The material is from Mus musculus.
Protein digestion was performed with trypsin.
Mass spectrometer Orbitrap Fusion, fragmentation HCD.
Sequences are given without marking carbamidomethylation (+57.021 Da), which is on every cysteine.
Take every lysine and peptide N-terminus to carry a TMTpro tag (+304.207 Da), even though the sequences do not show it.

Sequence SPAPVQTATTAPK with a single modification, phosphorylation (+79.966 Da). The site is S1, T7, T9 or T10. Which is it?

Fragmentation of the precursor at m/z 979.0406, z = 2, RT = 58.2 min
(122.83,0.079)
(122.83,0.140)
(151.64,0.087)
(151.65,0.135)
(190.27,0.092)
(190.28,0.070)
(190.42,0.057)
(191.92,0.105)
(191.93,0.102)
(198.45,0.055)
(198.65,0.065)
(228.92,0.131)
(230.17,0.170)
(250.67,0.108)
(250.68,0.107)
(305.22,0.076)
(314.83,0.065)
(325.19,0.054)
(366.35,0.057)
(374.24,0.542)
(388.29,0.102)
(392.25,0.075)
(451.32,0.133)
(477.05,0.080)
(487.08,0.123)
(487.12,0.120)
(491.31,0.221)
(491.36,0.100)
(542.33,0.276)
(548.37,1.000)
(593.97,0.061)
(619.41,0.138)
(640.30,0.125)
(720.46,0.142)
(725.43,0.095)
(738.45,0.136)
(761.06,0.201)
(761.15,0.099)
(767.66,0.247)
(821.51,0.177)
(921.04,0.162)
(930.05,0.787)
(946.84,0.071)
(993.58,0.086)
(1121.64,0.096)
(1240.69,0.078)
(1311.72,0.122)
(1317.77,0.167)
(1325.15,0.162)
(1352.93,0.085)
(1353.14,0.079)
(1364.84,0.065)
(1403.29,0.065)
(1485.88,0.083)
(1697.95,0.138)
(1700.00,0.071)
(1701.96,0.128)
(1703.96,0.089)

A fit to b(3) at 640.30, y(8) at 1121.64 and y(10) at 1317.77 is obtained with S1 and not with T7. A fit to b(3) at 640.30, y(5) at 821.51 and y(10) at 1317.77 is obtained with S1 and not with T9. The modification must be on S1, not on T10, to fit y(4) at 720.46, y(5) at 821.51 and y(10) at 1317.77. The position is S1, as in S(+79.97)PAPVQTATTAPK.

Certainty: 99%
Ion assignments: whole tag (305.22); internal-PVQ (325.19); y(1) (451.32); b(3)-H3PO4 (542.33); y(2) (548.37); y(3) (619.41); b(3) (640.30); y(4) (720.46); b(5)-H3PO4 (738.45); y(5) (821.51); parent-H3PO4²⁺ (930.05); y(7) (993.58); y(8) (1121.64); b(10)-H3PO4 (1240.69); b(11)-H3PO4 (1311.72); y(10) (1317.77); y(12) (1485.88)